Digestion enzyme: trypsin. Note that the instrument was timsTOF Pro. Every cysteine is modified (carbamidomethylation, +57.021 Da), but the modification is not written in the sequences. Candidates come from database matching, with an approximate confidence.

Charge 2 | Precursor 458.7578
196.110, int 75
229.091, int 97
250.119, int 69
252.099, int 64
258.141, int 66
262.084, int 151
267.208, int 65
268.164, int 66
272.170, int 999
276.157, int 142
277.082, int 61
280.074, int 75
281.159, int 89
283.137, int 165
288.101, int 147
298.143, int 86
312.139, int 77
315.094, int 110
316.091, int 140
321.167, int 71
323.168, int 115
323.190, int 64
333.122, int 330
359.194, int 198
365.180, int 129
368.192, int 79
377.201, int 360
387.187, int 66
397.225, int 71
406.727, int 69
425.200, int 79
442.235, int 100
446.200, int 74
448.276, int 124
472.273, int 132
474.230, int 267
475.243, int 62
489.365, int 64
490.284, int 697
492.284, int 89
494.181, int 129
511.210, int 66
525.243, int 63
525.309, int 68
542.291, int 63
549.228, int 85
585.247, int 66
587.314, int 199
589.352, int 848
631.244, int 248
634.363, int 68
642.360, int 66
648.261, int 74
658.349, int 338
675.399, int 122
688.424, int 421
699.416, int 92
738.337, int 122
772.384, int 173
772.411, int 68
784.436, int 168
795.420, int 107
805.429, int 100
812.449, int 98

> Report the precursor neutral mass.
Evaluating 2 × (m/z − 1.00728) gives 915.501 Da.

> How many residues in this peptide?
Its length is 8 residues.

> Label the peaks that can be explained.
y(2) +EK 276.157, y(3) +T 377.201, y(4) +L 490.284, y(5) +V 589.352, y(6) +V 688.424, b(2) +NN 229.091, y(2)-18 258.141, y(3)-18 359.194, y(4)-18 472.273

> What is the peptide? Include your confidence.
{"NNVVLTEK": "very high, 99%"}

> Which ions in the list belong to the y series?
y2, y3, y4, y5 and y6.

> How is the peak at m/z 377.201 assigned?
m/z 377.201 is assigned as y(3), that is, the last 3 residues (TEK), charge 1+.

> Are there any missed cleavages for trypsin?
None.